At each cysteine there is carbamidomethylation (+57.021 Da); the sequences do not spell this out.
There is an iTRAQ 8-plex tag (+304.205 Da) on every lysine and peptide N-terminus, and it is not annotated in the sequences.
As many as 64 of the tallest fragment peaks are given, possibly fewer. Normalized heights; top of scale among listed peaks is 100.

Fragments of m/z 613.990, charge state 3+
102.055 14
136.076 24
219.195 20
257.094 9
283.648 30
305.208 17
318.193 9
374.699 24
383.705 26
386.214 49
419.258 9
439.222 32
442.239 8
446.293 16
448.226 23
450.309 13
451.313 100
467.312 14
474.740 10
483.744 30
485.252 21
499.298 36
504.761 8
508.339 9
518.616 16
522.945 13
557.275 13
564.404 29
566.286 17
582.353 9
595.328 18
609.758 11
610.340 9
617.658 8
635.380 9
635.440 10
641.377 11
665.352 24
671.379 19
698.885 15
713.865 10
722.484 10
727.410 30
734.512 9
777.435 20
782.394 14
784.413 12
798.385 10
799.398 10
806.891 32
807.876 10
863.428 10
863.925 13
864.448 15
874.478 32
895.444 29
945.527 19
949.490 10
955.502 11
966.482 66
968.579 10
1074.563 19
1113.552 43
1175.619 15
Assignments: 386.214 y(3)+ +PNR | 499.298 y(4)+ +I | 727.410 y(6)+ +LD | 874.478 y(7)+ +F | 945.527 y(8)+ +A | 1074.563 y(9)+ +E | 1175.619 y(10)+ +T | 419.258 b(1)+ +N | 566.286 b(2)+ +M(ox) | 665.352 b(3)+ +V | 895.444 b(5)+ +TE | 966.482 b(6)+ +A | 1113.552 b(7)+ +F | 102.055 immonium E
Matches:
* NM(ox)VTEAFLDIPNR (prob. 0.99)
Modified residues: oxidation on M2 | Chemical formula: C73[13C]7H130N21[15N]O25S | Monoisotopic mass: 1838.9503 Da | Matched intensity: 32% | From protein: Insulysin (PHATRDRAFT_18335, B7FT30) | Location: 227-239 | Precursor neutral mass: 1838.948 Da

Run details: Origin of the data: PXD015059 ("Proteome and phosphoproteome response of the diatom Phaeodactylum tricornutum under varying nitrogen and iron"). This sample is of Phaeodactylum tricornutum origin. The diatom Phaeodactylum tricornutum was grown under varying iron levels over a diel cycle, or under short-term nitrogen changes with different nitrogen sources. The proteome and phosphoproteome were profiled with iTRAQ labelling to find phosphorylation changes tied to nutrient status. The sample: material: cells. Digestion: trypsin. The instrument in this experiment was LTQ Orbitrap Velos.